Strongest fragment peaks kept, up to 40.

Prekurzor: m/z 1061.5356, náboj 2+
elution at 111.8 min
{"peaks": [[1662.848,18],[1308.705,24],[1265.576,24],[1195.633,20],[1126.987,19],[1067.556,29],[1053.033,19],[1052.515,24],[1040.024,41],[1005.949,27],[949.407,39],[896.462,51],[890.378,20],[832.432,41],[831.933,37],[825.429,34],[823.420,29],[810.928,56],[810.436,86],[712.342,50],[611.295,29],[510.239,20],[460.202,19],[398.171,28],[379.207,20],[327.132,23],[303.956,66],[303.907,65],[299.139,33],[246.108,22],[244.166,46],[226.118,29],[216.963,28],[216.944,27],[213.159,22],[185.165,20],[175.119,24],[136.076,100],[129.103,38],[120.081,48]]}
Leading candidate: SGTVDPQELQK(+43.01)ALTTMGFR
ID confidence: 0.90
Modifications: carbamylation on K11
Share of listed intensity explained: 34%
Backbone bonds with an ion: 10 of 18
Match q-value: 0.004
Protein match: Sorcin (Sri, Q6P069)
Protein positions: 117-135
Organism: Mus musculus
Matched peaks: 120.081 [imm(F)], 175.119 [y1], 246.108 [b3], 379.207 [y3], 460.202 [b5], 611.295 [y5], 712.342 [y6], 823.420 [y14-NH3²⁺], 825.429 [y7], 831.933 [y14²⁺], 832.432 [y14²⁺ isotope], 896.462 [y8], 1067.556 [y9], 1308.705 [y11], 1662.848 [y14]

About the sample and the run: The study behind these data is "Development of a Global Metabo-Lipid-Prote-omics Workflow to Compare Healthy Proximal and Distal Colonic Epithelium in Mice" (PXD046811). The sample was obtained from Mus musculus. The proteins underwent trypsin digestion. MS instrument: Q Exactive HF-X | fragmentation: HCD.